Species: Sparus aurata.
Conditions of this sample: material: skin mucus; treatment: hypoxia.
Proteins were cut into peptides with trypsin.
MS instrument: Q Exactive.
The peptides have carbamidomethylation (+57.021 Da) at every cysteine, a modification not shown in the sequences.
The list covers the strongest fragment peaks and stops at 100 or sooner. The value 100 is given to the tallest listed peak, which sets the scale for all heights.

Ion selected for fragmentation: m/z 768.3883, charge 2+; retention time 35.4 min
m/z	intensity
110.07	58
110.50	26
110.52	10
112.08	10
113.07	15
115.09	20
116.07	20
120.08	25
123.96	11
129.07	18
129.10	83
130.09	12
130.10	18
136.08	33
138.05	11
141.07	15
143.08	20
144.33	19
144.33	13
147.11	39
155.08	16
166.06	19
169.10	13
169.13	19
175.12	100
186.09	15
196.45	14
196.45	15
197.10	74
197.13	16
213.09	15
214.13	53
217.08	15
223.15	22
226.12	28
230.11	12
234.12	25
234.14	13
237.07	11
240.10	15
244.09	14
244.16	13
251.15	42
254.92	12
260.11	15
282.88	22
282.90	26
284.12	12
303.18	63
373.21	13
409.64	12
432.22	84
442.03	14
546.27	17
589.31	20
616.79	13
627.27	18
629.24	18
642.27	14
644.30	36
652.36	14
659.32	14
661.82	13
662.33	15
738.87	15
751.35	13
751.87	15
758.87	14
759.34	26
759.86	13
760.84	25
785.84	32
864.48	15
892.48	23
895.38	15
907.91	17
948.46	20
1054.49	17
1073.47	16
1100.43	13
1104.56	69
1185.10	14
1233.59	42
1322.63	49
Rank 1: GRPVTMHIPDEQR
Probability: 0.90
Modified residues: none
Molecular formula: C64H106N22O20S
Calculated mass: 1534.7674 Da
Explained intensity: 36%
Backbone bonds with an ion: 5 of 12
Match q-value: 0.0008
Protein's organism: Sparus aurata
Matched peaks: 175.12 -> y1+, 303.18 -> y2+, 432.22 -> y3+, 644.30 -> y5+, 1322.63 -> y11+, 661.82 -> y11++, 214.13 -> b2+, 892.48 -> b8+, 1104.56 -> b10+, 1233.59 -> b11+, 627.27 -> y5-NH3+, 197.10 -> b2-NH3+, 864.48 -> a8+, 110.07 -> Imm-H, 662.33 -> y11++ isotope